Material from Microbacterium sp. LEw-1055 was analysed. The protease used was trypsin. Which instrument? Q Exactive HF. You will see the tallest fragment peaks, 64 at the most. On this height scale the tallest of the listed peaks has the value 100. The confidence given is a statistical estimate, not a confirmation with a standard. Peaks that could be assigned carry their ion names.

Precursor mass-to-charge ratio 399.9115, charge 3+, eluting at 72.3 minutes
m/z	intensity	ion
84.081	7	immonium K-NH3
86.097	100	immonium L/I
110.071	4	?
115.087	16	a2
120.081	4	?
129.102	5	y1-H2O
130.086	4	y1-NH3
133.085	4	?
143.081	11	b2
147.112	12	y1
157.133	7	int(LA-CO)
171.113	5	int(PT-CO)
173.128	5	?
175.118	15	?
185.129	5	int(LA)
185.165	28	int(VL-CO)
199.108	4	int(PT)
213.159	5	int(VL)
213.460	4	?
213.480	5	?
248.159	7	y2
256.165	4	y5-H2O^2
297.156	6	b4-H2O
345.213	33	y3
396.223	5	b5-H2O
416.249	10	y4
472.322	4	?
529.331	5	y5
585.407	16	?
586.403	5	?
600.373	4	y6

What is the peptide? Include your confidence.
AAATVLAALAPTK - 0.99